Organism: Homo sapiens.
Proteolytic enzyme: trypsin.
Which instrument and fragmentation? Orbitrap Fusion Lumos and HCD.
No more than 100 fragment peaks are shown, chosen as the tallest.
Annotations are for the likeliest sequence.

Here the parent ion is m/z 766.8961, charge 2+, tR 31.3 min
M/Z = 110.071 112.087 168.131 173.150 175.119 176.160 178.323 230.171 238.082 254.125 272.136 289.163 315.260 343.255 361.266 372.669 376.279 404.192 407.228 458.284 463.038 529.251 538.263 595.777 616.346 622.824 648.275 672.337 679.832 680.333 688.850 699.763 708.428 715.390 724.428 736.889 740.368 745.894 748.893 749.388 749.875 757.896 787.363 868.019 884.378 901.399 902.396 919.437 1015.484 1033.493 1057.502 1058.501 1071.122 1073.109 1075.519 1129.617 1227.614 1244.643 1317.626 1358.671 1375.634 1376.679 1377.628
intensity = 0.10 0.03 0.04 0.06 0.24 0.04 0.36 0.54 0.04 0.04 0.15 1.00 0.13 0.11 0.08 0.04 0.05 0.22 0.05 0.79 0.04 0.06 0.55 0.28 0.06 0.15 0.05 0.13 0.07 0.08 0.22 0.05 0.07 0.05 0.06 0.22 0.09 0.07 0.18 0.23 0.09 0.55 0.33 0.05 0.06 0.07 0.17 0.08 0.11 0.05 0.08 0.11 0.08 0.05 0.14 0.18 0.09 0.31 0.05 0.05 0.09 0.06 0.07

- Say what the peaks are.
  y1: 175.119
y2: 289.163
y3: 404.192
y9: 1075.519
y9++: 538.263
y10++: 595.777
b1: 343.255
b2: 458.284
b4: 616.346
b8: 1129.617
b9: 1244.643
b9++: 622.824
b10: 1358.671
y2-NH3: 272.136
y9-H2O: 1057.502
y9-NH3: 1058.501
y9-H2O++: 529.251
b9-NH3: 1227.614
a1: 315.260
parent-H2O++: 757.896
immonium R-NH3: 112.087
tag ion: 230.171

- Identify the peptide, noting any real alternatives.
  1. [TMT6plex]-LN[Deamidated]GTLREDDNR 0.99

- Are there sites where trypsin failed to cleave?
  1 missed, following R6.